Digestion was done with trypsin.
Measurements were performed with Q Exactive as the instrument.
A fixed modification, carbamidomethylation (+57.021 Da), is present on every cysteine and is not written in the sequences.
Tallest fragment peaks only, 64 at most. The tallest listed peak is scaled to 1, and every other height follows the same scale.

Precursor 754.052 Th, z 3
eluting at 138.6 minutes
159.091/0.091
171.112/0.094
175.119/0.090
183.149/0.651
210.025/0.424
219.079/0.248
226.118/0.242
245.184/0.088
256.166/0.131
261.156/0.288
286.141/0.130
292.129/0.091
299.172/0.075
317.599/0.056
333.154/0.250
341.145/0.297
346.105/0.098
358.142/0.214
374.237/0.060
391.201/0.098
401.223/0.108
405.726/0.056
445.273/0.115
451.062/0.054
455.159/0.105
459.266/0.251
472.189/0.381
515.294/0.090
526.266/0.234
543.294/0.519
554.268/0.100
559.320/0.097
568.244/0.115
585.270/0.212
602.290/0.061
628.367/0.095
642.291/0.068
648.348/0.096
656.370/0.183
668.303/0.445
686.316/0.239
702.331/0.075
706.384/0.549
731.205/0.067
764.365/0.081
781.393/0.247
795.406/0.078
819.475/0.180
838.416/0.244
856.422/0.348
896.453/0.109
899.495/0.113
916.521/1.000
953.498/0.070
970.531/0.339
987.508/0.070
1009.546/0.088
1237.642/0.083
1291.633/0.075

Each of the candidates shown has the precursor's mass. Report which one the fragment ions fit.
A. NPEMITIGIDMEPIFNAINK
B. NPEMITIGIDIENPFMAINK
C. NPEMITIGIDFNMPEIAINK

A. For the b and y ions, the match counts are 13 for A, 9 for B and 9 for C.

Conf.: 0.99
Peak labels:
* 261.156 = y2
* 374.237 = y3
* 445.273 = y4
* 559.320 = y5
* 706.384 = y6
* 819.475 = y7
* 916.521 = y8
* 1291.633 = y11
* 341.145 = b3
* 472.189 = b4
* 585.270 = b5
* 686.316 = b6
* 856.422 = b8
* 899.495 = y8-NH3
* 455.159 = b4-NH3
* 568.244 = b5-NH3
* 668.303 = b6-H2O
* 781.393 = b7-H2O
* 838.416 = b8-H2O
* 171.112 = internal IG
* 286.141 = internal GID
* 299.172 = internal NAI
* 333.154 = internal FNA
* 358.142 = internal PEM
* 459.266 = internal MITI
* 543.294 = internal PIFNA